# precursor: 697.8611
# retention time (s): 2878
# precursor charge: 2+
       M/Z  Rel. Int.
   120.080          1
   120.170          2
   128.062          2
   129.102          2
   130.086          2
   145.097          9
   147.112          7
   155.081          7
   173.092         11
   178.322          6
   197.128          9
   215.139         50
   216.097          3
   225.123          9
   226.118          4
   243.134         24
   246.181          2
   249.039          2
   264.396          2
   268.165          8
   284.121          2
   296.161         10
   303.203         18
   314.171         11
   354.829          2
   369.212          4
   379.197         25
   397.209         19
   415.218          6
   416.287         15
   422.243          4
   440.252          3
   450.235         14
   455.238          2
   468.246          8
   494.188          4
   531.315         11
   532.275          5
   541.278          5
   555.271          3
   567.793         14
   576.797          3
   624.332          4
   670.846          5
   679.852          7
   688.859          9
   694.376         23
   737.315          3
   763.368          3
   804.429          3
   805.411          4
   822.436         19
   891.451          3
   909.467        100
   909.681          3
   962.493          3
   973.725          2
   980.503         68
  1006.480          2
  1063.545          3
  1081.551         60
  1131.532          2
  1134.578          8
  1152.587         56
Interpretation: ELATASQYDIGVK
P(correct): 99%
Matched intensity: 84%
Bonds covered: 11 of 12
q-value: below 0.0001
Observed mass: 1393.708 Da
Termini: one end was not made by the enzyme
Peaks accounted for: 129.102 y(1)-H2O; 130.086 y(1)-NH3; 145.097 int. AT-CO; 147.112 y(1); 155.081 int. AT-H2O; 173.092 int. AT; 215.139 a(2); 216.097 int. SQ; 225.123 b(2)-H2O; 243.134 b(2); 246.181 y(2); 296.161 b(3)-H2O; 303.203 y(3); 314.171 b(3); 397.209 b(4)-H2O; 415.218 b(4); 416.287 y(4); 455.238 y(8)++; 468.246 b(5)-H2O; 494.188 int. SQYD; 531.315 y(5); 532.275 y(10)-H2O++; 541.278 y(10)++; 555.271 b(6)-H2O; 567.793 y(11)-H2O++; 576.797 y(11)++; 624.332 y(12)-H2O++; 688.859 parent-H2O++; 694.376 y(6); 804.429 y(7)-H2O; 805.411 y(7)-NH3; 822.436 y(7); 891.451 y(8)-H2O; 909.467 y(8); 962.493 y(9)-H2O; 980.503 y(9); 1063.545 y(10)-H2O; 1081.551 y(10); 1131.532 b(11)-H2O; 1134.578 y(11)-H2O; 1152.587 y(11)

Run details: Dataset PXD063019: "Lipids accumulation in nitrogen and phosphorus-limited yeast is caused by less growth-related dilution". The study covers Yarrowia lipolytica and Rhodotorula toruloides. Conditions of this sample: strain: IFO0880; material: cells; method: label-free data-dependent acquisition, Orbitrap Fusion Lumos. The enzyme used for digestion was trypsin. Tandem mass spectra were obtained by HCD.